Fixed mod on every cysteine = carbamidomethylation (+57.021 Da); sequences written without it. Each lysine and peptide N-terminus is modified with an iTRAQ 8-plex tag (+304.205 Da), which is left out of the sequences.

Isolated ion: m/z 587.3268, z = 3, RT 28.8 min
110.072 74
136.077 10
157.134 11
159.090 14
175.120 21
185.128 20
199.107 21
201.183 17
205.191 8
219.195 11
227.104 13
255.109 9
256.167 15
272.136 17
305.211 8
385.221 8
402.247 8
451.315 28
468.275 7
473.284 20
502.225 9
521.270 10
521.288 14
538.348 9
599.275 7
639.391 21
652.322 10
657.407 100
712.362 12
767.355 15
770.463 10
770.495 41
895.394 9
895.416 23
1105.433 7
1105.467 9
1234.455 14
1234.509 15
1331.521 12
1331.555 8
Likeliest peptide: TDMDQIITSK - confident
Modified residues: only the fixed ones
Calculated monoisotopic mass: 1758.9647 Da
Precursor mass error: -3.5 ppm
Matched intensity: 18%
Backbone bonds with an ion: 7 of 9
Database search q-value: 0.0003
Taxon: Felis catus
Precursor neutral mass: 1758.959 Da
Order not fixed by the main ion series: T1-D2
Peaks accounted for: 451.315 is y1, 538.348 is y2, 639.391 is y3, 521.288 is b2, 652.322 is b3, 767.355 is b4, 895.416 is b5, 305.211 is whole tag

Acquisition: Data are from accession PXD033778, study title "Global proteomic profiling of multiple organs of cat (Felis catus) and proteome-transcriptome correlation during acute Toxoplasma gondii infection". organism=Felis catus. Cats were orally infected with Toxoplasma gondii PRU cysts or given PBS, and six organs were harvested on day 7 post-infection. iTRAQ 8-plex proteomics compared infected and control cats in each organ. Sample conditions: time: 7 days post-infection. Digestion protease: trypsin. The experiment used TripleTOF 5600 as its mass spectrometer.